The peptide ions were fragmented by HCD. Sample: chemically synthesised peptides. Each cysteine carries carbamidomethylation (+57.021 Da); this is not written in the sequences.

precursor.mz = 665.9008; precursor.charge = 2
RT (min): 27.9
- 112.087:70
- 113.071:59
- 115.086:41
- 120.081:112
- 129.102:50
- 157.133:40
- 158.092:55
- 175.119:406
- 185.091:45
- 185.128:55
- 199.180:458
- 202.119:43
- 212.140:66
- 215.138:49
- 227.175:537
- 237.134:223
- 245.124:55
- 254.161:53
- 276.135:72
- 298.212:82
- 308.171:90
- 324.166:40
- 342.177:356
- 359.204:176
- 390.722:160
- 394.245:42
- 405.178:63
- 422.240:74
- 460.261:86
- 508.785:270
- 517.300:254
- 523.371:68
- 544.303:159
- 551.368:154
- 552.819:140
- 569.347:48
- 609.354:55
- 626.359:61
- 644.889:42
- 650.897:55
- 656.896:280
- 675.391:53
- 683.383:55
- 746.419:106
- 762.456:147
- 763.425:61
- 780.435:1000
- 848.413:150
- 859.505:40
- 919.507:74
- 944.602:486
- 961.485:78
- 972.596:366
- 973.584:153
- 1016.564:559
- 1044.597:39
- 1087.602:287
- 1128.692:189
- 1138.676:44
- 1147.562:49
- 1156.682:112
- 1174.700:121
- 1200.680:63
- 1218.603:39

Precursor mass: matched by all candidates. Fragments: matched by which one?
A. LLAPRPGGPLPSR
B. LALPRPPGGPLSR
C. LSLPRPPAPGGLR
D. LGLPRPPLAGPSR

Answer A: LLAPRPGGPLPSR.

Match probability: 99%
Matched peaks:
- 780.435: y8
- 1016.564: y10-NH3
- 227.175: b2
- 944.602: a10
- 199.180: a2
- 175.119: y1
- 972.596: b10
- 342.177: y3-NH3
- 1087.602: y11-NH3
- 656.896: parent-H2O^2+
- 508.785: y10-NH3^2+
- 517.300: y10^2+
- 1128.692: a12
- 359.204: y3
- 390.722: y8^2+
- 544.303: y11-NH3^2+
- 551.368: b5
- 762.456: b8
- 552.819: y11^2+
- 1156.682: b12
- 460.261: y9-NH3^2+
- 298.212: b3
- 422.240: PGGPL internal
- 919.507: y9-NH3
- 112.087: Imm-R-NH3
- 523.371: a5
- 1200.680: y12-NH3
- 626.359: y6
- 609.354: y12^2+
- 245.124: y2-NH3
- 683.383: y7
- 158.092: y1-NH3
- 185.128: LA internal
- 254.161: PR internal
- 569.347: y5
- 185.091: PS internal
- 1138.676: b12-H2O
- 157.133: LA-CO internal
- 859.505: b9